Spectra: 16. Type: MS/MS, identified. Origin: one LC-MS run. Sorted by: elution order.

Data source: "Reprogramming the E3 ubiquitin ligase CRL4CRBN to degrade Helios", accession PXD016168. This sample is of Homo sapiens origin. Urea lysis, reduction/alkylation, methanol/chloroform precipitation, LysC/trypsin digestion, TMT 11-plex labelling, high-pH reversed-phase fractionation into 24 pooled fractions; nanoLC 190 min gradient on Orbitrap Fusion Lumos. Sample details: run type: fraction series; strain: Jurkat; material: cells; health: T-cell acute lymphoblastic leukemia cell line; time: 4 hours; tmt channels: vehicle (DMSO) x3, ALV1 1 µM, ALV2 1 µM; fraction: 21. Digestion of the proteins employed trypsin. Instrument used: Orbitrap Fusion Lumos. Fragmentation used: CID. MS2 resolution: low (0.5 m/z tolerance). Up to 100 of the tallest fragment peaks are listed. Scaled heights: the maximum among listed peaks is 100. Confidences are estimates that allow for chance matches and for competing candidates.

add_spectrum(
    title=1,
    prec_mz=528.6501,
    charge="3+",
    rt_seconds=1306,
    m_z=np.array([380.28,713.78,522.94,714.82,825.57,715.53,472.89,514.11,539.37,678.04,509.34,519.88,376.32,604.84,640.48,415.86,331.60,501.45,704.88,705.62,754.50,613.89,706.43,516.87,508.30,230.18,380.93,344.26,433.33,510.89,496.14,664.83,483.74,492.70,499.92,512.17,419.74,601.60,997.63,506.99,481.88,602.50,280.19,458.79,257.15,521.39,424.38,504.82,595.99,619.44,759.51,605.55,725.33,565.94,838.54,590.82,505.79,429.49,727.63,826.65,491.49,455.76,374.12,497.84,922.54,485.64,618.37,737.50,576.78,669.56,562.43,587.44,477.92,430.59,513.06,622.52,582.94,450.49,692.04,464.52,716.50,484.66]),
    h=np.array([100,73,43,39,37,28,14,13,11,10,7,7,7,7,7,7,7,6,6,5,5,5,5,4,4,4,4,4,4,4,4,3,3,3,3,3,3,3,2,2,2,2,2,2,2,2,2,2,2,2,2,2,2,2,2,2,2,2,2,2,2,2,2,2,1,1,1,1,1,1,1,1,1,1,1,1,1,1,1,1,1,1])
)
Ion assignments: b3++ at 380.28 | precursor-H2O+++ at 522.94 | y5+ at 825.57 | b5++ at 472.89 | y2+ at 539.37 | y1+ at 376.32 | y3+ at 640.48 | b4++ at 415.86 | y4+ at 754.50 | y7+ at 997.63 | y2-H2O+ at 521.39 | y5+ isotope at 826.65
Leading candidate: [TMT6plex]-K[TMT6plex]GDANTYK[TMT6plex]
Probability correct: 99%

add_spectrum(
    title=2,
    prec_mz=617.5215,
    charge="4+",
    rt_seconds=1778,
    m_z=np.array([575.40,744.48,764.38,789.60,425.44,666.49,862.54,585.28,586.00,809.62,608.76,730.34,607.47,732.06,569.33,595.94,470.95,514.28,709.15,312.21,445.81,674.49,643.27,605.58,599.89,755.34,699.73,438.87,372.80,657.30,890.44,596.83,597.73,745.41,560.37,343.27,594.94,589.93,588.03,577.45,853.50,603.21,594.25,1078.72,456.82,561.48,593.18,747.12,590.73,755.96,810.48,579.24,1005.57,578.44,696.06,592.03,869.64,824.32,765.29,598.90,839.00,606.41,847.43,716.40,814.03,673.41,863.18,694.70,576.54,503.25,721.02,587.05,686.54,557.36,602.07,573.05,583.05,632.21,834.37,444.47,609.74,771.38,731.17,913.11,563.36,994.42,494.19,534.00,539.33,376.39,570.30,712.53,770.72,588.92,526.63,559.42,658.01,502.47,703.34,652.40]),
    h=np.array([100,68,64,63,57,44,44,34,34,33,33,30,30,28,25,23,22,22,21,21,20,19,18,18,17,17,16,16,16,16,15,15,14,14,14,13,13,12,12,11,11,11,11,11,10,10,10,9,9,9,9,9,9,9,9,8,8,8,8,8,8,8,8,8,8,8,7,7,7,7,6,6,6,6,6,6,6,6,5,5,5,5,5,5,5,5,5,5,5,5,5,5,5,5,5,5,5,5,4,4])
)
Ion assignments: y15+++ at 575.40 | b4+ at 744.48 | y13++ at 764.38 | b12++ at 789.60 | b10++ at 666.49 | y15++ at 862.54 | y6+ at 730.34 | b3+ at 607.47 | b11++ at 732.06 | b6++ at 470.95 | y4+ at 514.28 | y2+ at 312.21 | y7++ at 445.81 | y5+ at 643.27 | b4++ at 372.80 | y7+ at 890.44 | b4+ isotope at 745.41 | b9-H2O++ at 577.45 | b17++ at 1078.72 | b13++ at 869.64 | y14++ at 814.03 | b2+ at 444.47 | y6+ isotope at 731.17 | b14++ at 913.11
Leading candidate: [TMT6plex]-TLYHPVSGSC[Carbamidomethyl]MDC[Carbamidomethyl]SESDHR
Probability correct: 99%

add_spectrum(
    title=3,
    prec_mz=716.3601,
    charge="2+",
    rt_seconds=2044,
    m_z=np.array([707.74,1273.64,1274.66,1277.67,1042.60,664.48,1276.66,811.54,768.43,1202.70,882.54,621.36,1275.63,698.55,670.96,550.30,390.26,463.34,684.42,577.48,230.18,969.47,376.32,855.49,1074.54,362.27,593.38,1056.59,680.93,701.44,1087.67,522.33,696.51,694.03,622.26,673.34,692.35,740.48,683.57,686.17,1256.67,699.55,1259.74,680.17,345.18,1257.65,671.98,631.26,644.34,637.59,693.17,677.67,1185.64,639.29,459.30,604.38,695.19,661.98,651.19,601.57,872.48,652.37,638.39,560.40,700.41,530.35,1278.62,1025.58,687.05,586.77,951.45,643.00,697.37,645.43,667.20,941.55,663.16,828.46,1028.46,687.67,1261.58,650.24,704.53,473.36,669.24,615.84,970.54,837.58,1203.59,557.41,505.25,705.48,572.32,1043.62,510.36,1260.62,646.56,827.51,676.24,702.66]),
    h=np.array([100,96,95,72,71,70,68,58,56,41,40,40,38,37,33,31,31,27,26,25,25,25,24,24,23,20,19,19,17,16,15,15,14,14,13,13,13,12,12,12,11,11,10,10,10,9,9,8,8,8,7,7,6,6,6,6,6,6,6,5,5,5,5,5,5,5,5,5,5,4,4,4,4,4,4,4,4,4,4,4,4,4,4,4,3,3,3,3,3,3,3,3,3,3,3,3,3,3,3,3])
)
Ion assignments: precursor-H2O++ at 707.74 | y7+ at 1042.60 | y4+ at 664.48 | y5+ at 811.54 | b4+ at 768.43 | y6+ at 882.54 | b3+ at 621.36 | b2+ at 550.30 | b1+ at 390.26 | y2+ at 463.34 | y3+ at 577.48 | b6+ at 969.47 | y1+ at 376.32 | b5+ at 855.49 | a1+ at 362.27 | a3+ at 593.38 | b7+ at 1056.59 | a2+ at 522.33 | b3+ isotope at 622.26 | y3-NH3+ at 560.40 | y7-NH3+ at 1025.58 | b6-H2O+ at 951.45 | b6+ isotope at 970.54 | y7+ isotope at 1043.62
Leading candidate: [TMT6plex]-C[Carbamidomethyl]C[Carbamidomethyl]AFSNSK[TMT6plex]
Probability correct: 99%

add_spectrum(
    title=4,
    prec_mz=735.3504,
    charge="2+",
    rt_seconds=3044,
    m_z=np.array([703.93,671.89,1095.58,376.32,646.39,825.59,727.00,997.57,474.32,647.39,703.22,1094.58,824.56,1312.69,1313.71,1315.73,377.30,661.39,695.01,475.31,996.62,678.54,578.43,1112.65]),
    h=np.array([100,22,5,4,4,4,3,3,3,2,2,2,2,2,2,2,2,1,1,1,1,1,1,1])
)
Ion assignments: y1+ at 376.32 | y3+ at 578.43
Leading candidate: [TMT6plex]-EDGC[Carbamidomethyl]NSSDK[TMT6plex]
Probability correct: 90%

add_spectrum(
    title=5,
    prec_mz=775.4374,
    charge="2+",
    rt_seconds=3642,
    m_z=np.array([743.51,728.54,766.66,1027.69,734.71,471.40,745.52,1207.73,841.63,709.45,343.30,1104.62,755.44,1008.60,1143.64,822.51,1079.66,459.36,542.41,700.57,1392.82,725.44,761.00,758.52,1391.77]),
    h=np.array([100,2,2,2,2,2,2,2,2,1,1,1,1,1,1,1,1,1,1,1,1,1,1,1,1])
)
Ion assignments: b5+ at 728.54 | precursor-H2O++ at 766.66 | b8+ at 1027.69 | b2+ at 471.40 | y4+ at 709.45 | b1+ at 343.30 | b3+ at 542.41
Leading candidate: [TMT6plex]-IQAGEIGEM[Oxidation]K[TMT6plex]
Probability correct: 90%

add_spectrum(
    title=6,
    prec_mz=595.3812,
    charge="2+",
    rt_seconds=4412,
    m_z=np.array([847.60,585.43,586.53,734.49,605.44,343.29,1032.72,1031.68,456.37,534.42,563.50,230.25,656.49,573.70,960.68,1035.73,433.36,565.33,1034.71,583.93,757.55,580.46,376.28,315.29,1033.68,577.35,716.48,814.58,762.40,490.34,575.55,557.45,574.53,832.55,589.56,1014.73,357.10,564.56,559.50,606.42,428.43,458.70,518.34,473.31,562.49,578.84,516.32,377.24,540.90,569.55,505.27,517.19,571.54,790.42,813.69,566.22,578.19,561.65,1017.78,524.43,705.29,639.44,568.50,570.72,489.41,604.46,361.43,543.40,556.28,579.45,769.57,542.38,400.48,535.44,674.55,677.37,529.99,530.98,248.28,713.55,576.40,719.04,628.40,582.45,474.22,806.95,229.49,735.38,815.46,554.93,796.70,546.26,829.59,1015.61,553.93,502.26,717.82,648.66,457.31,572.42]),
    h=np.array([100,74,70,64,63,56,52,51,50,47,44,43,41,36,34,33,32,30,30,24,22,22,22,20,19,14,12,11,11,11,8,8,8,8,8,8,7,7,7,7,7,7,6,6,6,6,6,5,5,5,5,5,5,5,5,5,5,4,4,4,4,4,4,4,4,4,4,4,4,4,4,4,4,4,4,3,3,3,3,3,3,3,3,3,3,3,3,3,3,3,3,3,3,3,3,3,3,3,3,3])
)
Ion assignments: y6+ at 847.60 | b3+ at 585.43 | y5+ at 734.49 | y4+ at 605.44 | b1+ at 343.29 | b2+ at 456.37 | y3+ at 534.42 | b4+ at 656.49 | y2+ at 433.36 | b5+ at 757.55 | y1+ at 376.28 | a1+ at 315.29 | y5-H2O+ at 716.48 | b6+ at 814.58 | a3+ at 557.45 | y4+ isotope at 606.42 | a2+ at 428.43 | y1+ isotope at 377.24 | y3+ isotope at 535.44 | y5+ isotope at 735.38 | b6+ isotope at 815.46 | y6-H2O+ at 829.59 | b2+ isotope at 457.31
Leading candidate: [TMT6plex]-LLEATGK[TMT6plex]
Probability correct: 99%

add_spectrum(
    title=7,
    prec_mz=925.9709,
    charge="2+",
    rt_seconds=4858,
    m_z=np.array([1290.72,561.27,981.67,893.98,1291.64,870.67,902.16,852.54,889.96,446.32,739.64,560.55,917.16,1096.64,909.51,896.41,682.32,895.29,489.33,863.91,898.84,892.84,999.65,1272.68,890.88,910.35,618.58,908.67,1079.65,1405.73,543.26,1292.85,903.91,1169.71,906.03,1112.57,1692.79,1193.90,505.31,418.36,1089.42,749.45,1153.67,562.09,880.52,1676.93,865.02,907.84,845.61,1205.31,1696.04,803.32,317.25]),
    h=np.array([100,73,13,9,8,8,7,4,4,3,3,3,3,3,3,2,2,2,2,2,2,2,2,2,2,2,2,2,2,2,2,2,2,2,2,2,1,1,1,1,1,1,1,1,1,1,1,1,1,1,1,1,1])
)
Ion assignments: y12+ at 1290.72 | b3+ at 561.27 | y9+ at 981.67 | y12+ isotope at 1291.64 | b6+ at 870.67 | b2+ at 446.32 | y7+ at 739.64 | precursor-H2O++ at 917.16 | y10+ at 1096.64 | y6+ at 682.32 | b3+ isotope at 562.09
Leading candidate: [TMT6plex]-SEDPPDELGPPLAER
Probability correct: 99%

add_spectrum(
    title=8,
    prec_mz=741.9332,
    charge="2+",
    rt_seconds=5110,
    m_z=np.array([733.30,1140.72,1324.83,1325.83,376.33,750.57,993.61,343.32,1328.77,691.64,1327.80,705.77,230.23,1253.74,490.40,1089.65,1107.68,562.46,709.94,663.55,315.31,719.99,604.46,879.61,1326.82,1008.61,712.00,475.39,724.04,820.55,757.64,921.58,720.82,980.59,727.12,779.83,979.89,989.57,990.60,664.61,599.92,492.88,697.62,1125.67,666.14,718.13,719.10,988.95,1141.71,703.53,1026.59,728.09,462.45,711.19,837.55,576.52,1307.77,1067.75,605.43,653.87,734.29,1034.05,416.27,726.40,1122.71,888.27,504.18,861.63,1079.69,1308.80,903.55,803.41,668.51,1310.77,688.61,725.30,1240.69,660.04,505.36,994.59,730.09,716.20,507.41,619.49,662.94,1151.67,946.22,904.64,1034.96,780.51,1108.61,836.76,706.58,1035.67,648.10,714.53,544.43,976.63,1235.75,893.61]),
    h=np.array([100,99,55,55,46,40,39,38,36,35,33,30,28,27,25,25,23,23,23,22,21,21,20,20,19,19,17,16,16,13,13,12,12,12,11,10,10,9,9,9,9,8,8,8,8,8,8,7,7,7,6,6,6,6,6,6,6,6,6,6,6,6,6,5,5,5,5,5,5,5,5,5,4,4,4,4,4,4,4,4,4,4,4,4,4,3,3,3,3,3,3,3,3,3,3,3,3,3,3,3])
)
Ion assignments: precursor-H2O++ at 733.30 | y8+ at 1140.72 | y1+ at 376.33 | y5+ at 750.57 | y7+ at 993.61 | b1+ at 343.32 | b2+ at 490.40 | b8-H2O+ at 1089.65 | b8+ at 1107.68 | y3+ at 562.46 | y4+ at 663.55 | a1+ at 315.31 | b3+ at 604.46 | y6+ at 879.61 | b7+ at 1008.61 | y2+ at 475.39 | b5+ at 820.55 | b6+ at 921.58 | a7+ at 980.59 | y4+ isotope at 664.61 | y8+ isotope at 1141.71 | a2+ at 462.45 | a3+ at 576.52 | b3+ isotope at 605.43 | y8-H2O+ at 1122.71 | y6-H2O+ at 861.63 | a8+ at 1079.69 | b6-H2O+ at 903.55 | b5-NH3+ at 803.41 | y7+ isotope at 994.59 | b8+ isotope at 1108.61 | y3-H2O+ at 544.43 | y7-NH3+ at 976.63 | a6+ at 893.61
Leading candidate: [TMT6plex]-IFNESTSVK[TMT6plex]
Probability correct: 99%

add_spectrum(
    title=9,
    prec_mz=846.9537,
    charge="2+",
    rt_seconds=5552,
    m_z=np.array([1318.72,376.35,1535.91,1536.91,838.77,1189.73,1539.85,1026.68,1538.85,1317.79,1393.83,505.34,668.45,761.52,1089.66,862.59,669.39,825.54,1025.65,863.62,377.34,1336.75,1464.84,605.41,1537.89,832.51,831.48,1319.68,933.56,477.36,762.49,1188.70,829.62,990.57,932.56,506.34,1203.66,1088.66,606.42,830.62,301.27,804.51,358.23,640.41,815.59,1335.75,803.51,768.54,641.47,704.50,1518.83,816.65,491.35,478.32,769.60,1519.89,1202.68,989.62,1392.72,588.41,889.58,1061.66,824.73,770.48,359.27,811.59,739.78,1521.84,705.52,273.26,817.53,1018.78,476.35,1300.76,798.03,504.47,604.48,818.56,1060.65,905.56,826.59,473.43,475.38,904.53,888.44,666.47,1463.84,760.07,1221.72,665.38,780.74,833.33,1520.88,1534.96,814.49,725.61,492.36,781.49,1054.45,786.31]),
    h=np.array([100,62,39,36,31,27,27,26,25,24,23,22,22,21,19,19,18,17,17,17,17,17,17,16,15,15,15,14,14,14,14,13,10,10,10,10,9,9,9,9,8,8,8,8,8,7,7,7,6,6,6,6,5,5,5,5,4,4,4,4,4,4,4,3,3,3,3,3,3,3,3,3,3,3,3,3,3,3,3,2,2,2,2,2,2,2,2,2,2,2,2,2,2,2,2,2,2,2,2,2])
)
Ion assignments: y9-NH3+ at 1318.72 | y1+ at 376.35 | b10+ or y9-H2O+ at 1317.79 | b3+ at 505.34 | b4+ at 668.45 | y5+ at 761.52 | y6+ at 862.59 | y7+ at 1025.65 | y1+ isotope at 377.34 | y3+ at 605.41 | b5+ at 831.48 | y9-NH3+ isotope at 1319.68 | a3+ at 477.36 | y8+ at 1188.70 | b6+ at 932.56 | b3+ isotope at 506.34 | b8+ at 1088.66 | y3+ isotope at 606.42 | b1+ at 301.27 | b2+ at 358.23 | a4+ at 640.41 | y9+ at 1335.75 | a5+ at 803.51 | y4+ at 704.50 | y2+ at 491.35 | b9+ at 1202.68 | b7+ at 989.62 | y10+ at 1392.72 | y3-NH3+ at 588.41 | y4+ isotope at 705.52 | a1+ at 273.26 | b10-NH3+ at 1300.76 | a8+ at 1060.65 | y2-H2O+ at 473.43 | a6+ at 904.53 | y2+ isotope at 492.36
Leading candidate: [TMT6plex]-AGFYYTGVNDK[TMT6plex]
Probability correct: 99%

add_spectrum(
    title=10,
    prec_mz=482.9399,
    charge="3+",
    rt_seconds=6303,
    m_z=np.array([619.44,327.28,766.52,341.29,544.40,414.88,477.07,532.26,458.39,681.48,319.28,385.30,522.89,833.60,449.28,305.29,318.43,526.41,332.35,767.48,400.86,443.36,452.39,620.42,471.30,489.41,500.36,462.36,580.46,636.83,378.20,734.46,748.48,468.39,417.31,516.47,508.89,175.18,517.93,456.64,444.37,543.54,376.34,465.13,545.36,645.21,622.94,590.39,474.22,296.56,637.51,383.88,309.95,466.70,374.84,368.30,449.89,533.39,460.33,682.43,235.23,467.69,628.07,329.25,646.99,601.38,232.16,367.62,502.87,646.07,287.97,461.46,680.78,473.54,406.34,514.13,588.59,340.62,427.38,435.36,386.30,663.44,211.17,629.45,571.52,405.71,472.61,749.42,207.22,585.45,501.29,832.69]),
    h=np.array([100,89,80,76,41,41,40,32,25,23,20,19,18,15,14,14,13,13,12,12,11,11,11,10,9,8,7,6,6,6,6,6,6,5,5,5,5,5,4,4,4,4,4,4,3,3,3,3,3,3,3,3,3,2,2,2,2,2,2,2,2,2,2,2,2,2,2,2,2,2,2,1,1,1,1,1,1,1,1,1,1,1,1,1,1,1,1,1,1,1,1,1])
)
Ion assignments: y5+ at 619.44 | y6+ at 766.52 | b4++ at 341.29 | b3+ at 544.40 | b5++ at 414.88 | precursor-H2O+++ at 477.07 | y4+ or b7++ at 532.26 | b6++ at 458.39 | b4+ at 681.48 | y3+ at 385.30 | b7-H2O++ at 522.89 | b6-H2O++ at 449.28 | b3-H2O+ at 526.41 | y6+ isotope at 767.48 | b2+ at 443.36 | y7++ at 452.39 | y5+ isotope at 620.42 | b8++ at 580.46 | y6-H2O+ at 748.48 | a3+ at 516.47 | y1+ at 175.18 | b2+ isotope at 444.37 | b3+ isotope at 545.36 | y6++ at 383.88 | y3-NH3+ at 368.30 | b4+ isotope at 682.43 | y3+ isotope at 386.30 | y6-H2O+ isotope at 749.42
Leading candidate: [TMT6plex]-VNTHFSFPLR
Probability correct: 99%

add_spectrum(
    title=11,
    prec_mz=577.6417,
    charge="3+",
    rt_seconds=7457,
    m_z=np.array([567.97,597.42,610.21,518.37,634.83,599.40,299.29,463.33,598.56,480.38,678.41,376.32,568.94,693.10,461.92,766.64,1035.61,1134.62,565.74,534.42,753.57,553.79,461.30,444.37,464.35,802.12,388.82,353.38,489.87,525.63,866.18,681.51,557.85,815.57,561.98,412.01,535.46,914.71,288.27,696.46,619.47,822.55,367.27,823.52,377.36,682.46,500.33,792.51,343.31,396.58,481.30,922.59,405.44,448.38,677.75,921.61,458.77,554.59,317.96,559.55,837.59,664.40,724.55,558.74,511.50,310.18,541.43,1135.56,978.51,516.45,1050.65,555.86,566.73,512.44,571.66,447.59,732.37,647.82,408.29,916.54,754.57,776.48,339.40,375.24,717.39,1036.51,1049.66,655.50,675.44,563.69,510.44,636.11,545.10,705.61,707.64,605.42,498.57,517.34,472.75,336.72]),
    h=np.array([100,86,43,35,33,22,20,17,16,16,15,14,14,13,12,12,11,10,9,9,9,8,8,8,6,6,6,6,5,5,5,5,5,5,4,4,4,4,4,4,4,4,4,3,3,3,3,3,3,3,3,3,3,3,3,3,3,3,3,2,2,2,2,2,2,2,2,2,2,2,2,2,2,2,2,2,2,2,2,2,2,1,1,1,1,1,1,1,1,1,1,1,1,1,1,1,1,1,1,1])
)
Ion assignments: b9++ at 567.97 | y5+ at 597.42 | b8++ at 518.37 | y5++ at 299.29 | y5+ isotope at 598.56 | y6-H2O+ at 678.41 | b8+ at 1035.61 | b9+ at 1134.62 | y7+ at 753.57 | b7++ at 489.87 | b6+ at 815.57 | y2+ at 288.27 | y6+ at 696.46 | y4+ at 500.33 | b1+ at 343.31 | b3+ at 541.43 | b9+ isotope at 1135.56 | b7+ at 978.51 | y7+ isotope at 754.57 | b8+ isotope at 1036.51
Leading candidate: [TMT6plex]-LPTGGC[Carbamidomethyl]YGVPPDLR
Probability correct: 99%

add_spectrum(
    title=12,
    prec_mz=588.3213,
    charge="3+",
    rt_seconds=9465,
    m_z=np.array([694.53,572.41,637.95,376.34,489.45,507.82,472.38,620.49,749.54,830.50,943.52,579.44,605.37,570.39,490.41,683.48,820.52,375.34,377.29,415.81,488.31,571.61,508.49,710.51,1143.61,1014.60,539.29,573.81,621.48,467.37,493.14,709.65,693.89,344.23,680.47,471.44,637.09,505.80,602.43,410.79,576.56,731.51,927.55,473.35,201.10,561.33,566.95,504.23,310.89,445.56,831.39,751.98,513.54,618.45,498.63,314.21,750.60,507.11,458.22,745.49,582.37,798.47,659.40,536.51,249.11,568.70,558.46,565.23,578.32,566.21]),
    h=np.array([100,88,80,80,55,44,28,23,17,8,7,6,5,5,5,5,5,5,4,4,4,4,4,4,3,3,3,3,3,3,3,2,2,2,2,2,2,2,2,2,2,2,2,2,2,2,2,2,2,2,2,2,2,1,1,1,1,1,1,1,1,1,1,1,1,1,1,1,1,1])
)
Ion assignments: b10++ at 694.53 | b8++ at 572.41 | b9++ at 637.95 | y1+ at 376.34 | y2+ at 489.45 | b7++ at 507.82 | b6++ or y2-NH3+ at 472.38 | y3+ at 620.49 | y4+ at 749.54 | b5+ at 830.50 | b6+ at 943.52 | b3+ at 605.37 | y2+ isotope at 490.41 | y5+ at 820.52 | y4++ at 375.34 | y1+ isotope at 377.29 | b5++ at 415.81 | b8+ at 1143.61 | b7+ at 1014.60 | y3+ isotope at 621.48 | y6++ at 467.37 | y2-H2O+ at 471.44 | b5+ isotope at 831.39 | y4+ isotope at 750.60
Leading candidate: [TMT6plex]-DMEPQLAEMIK[TMT6plex]
Probability correct: 99%

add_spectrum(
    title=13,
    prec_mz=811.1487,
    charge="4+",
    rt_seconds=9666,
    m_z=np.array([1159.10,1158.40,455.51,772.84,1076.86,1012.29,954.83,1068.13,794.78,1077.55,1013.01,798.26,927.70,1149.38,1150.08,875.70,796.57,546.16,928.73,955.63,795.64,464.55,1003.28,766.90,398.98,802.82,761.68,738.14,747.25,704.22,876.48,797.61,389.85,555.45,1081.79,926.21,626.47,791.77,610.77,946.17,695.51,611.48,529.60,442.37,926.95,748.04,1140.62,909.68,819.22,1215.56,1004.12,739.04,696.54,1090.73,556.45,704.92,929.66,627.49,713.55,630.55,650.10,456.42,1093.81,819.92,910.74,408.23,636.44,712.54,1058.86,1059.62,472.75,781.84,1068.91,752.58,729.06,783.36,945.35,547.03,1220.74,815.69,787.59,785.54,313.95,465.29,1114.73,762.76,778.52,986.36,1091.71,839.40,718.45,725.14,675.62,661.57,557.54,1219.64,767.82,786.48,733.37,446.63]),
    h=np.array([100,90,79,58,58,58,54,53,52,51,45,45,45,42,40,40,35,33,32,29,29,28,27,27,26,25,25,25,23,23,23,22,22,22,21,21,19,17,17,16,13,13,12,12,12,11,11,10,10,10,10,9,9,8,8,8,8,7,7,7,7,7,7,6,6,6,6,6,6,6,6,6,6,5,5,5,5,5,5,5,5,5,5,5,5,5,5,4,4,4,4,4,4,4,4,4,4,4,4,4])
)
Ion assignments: y20++ at 1158.40 | y19++ at 1076.86 | y18++ at 1012.29 | y17++ at 954.83 | b7+ at 927.70 | b19++ at 1150.08 | y15++ at 875.70 | b6-H2O+ at 796.57 | b7+ isotope at 928.73 | y13++ at 761.68 | b6-H2O+ isotope at 797.61 | b3+ at 555.45 | y16++ at 926.21 | b4+ at 626.47 | b5-H2O+ at 695.51 | b2+ at 442.37 | b7-H2O+ or b15-H2O++ at 909.68 | y14++ at 819.22 | b8+ at 1090.73 | b3+ isotope at 556.45 | b4+ isotope at 627.49 | b5+ at 713.55 | y10+ at 1220.74 | b8+ isotope at 1091.71 | b9+ at 1219.64
Leading candidate: [TMT6plex]-LVIASTLYEDGTLDDGEYNPTDDRPSR
Probability correct: 99%

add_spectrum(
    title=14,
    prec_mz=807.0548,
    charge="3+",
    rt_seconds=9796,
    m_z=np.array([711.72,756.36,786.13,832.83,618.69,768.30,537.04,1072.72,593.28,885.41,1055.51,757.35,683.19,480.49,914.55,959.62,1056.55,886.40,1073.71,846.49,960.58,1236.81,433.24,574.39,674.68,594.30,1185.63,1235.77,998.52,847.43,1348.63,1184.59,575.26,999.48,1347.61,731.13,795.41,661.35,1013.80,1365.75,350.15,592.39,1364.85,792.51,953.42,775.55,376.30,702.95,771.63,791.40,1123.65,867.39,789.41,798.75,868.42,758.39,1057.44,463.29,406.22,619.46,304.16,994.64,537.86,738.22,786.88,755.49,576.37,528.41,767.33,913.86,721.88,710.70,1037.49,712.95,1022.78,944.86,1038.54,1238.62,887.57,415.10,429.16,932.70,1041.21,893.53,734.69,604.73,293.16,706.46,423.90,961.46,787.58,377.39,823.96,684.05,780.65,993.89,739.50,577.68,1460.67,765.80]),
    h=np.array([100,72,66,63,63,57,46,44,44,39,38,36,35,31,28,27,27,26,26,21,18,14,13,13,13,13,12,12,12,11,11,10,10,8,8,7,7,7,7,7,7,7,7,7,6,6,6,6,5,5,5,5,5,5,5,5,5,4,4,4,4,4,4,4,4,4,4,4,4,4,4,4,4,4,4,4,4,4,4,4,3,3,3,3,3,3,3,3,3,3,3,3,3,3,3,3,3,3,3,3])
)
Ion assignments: b11++ at 711.72 | y5+ at 756.36 | b13++ at 832.83 | b9++ at 618.69 | b12++ at 768.30 | b8++ at 537.04 | b8+ at 1072.72 | y4+ at 593.28 | y6+ at 885.41 | y8+ at 1055.51 | y5+ isotope at 757.35 | b10++ at 683.19 | b7++ at 480.49 | b7+ at 959.62 | y8+ isotope at 1056.55 | y6+ isotope at 886.40 | b8+ isotope at 1073.71 | b6+ at 846.49 | b7+ isotope at 960.58 | y3+ at 433.24 | b3+ at 574.39 | y10++ at 674.68 | y4+ isotope at 594.30 | b9+ at 1235.77 | y7+ at 998.52 | b6+ isotope at 847.43 | y9+ at 1184.59 | y7+ isotope at 999.48 | y10+ at 1347.61 | b4+ at 661.35 | b10+ isotope at 1365.75 | b10+ at 1364.85 | y6-H2O+ at 867.39 | y2+ at 304.16 | y8-H2O+ at 1037.49 | y12++ at 787.58 | y11+ at 1460.67
Leading candidate: [TMT6plex]-C[Carbamidomethyl]LASGQILYEGLEYC[Carbamidomethyl]EER
Probability correct: 99%

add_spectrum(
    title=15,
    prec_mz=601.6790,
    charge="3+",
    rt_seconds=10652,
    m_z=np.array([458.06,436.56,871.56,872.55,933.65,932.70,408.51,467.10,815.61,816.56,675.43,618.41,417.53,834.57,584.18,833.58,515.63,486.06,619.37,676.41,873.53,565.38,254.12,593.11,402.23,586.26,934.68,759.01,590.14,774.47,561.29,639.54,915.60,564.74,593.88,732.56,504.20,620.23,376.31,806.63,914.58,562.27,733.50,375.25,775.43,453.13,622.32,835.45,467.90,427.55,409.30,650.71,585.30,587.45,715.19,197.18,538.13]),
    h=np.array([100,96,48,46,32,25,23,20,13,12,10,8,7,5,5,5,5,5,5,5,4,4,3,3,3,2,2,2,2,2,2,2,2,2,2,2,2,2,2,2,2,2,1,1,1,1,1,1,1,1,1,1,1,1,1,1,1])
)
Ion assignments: y9++ at 436.56 | y9+ at 871.56 | b6+ at 932.70 | b5-H2O++ at 408.51 | b6++ at 467.10 | b5-H2O+ at 815.61 | y7+ at 675.43 | y6+ at 618.41 | b5+ at 833.58 | b7++ at 515.63 | y10++ at 486.06 | y7+ isotope at 676.41 | y12++ at 593.11 | y8+ at 774.47 | y5+ at 561.29
Leading candidate: [TMT6plex]-EIFLTVPVGGGESLR
Probability correct: 99%

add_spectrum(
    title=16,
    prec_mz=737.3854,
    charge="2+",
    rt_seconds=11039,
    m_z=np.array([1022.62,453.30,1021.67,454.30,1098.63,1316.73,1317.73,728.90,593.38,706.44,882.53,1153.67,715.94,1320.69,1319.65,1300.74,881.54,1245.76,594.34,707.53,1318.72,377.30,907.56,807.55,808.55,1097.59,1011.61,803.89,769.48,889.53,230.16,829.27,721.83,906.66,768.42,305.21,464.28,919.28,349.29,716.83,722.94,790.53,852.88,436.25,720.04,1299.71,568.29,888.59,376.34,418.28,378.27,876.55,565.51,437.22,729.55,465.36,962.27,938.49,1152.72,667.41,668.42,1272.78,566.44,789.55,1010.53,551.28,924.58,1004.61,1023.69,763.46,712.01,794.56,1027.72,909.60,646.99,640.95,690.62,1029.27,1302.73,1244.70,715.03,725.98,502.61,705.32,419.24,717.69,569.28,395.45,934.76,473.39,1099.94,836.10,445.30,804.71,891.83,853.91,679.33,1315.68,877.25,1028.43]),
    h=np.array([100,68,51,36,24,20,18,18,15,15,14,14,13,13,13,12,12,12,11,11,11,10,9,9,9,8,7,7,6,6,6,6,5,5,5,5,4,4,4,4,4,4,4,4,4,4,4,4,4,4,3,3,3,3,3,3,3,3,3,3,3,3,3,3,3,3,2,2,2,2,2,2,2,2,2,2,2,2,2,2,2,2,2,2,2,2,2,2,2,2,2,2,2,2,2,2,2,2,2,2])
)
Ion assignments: y3+ at 453.30 | b7+ at 1021.67 | b3+ at 593.38 | b4+ at 706.44 | y7+ at 881.54 | b1+ at 377.30 | b5+ at 807.55 | y9+ at 1097.59 | b6+ at 906.66 | y6+ at 768.42 | y2-NH3+ at 305.21 | b2+ at 464.28 | a1+ at 349.29 | b9+ at 1299.71 | y4+ at 568.29 | b6-H2O+ at 888.59 | b1+ isotope at 378.27 | a3+ at 565.51 | b8+ at 1152.72 | y5+ at 667.41 | b5-H2O+ at 789.55 | y8+ at 1010.53 | y4-NH3+ at 551.28 | y4+ isotope at 569.28
Leading candidate: [TMT6plex]-FSELTVDMFR
Probability correct: 99%